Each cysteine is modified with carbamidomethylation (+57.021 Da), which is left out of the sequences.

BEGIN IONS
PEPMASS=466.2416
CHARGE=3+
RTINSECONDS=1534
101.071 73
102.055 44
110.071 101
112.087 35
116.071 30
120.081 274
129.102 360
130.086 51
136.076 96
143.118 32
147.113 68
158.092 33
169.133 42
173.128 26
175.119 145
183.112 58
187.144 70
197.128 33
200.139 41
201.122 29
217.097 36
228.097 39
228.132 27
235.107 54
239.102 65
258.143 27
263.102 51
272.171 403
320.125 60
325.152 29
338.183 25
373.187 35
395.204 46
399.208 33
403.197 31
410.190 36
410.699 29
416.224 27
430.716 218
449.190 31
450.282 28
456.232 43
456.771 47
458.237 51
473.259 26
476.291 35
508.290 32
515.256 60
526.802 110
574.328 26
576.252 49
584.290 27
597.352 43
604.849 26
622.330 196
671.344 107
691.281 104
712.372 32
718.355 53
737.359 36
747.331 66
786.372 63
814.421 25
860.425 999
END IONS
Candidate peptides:
* RQNGQTDFFRK, good, 90%
Modified residues: none
Calculated mass: 1395.7007 Da
Precursor mass error: +1.6 ppm
From protein: Tenascin-R (TNR, Q92752)
Stretches of unproven order: R1-N3, F9-R10
Fragment annotation: 101.071 = Q immonium; 112.087 = R-NH3 immonium; 120.081 = F immonium; 129.102 = y1-H2O; 130.086 = y1-NH3; 147.113 = y1; 399.208 = b3; 450.282 = y3; 456.232 = b4; 584.290 = b5; 597.352 = y4; 712.372 = y5

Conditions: This one is from Homo sapiens. Recorded for this sample: material: frontal cortex; clinical group: normal. Protease for the digest: trypsin. The instrument was Q Exactive HF, and the fragmentation method was HCD.